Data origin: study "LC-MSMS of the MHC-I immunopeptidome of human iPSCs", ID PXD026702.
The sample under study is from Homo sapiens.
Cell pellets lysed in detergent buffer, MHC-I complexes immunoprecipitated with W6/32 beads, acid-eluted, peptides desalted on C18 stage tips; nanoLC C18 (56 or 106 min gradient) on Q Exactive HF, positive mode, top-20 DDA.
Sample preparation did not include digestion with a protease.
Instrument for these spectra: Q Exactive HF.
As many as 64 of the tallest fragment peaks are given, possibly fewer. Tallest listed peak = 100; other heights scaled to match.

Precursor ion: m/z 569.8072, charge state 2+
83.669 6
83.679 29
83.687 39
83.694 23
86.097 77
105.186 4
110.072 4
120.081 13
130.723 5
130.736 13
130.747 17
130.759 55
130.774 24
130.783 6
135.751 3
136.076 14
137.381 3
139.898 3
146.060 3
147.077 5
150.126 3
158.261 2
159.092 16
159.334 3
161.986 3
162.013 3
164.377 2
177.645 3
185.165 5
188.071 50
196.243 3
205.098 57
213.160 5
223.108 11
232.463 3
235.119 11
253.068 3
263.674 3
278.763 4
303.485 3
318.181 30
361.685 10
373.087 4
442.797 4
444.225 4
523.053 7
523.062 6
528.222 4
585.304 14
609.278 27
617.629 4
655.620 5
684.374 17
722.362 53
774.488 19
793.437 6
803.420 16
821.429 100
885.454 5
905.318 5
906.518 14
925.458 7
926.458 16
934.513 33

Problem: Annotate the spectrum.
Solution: 86.097 (L/I immonium), 110.072 (H immonium), 136.076 (Y immonium), 159.092 (W immonium), 185.165 (internal IV-CO), 205.098 (y1), 213.160 (internal IV), 235.119 (b2), 318.181 (y2), 361.685 (b6(2+)), 585.304 (internal PPNYI), 609.278 (b5), 684.374 (internal PPNYIV), 722.362 (b6), 793.437 (a7), 803.420 (b7-H2O), 821.429 (b7), 906.518 (a8), 934.513 (b8)

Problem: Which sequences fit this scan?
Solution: {"HPPNYIVLW": 0.99}

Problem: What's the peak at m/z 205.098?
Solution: At m/z 205.098 the ion is y1, which denotes the last residue (W), charge 1+.

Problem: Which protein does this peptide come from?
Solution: WD repeat-containing protein 11 (WDR11, Q9BZH6), residues 136 to 144.

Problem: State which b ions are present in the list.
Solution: b2, b5, b6, b7 and b8.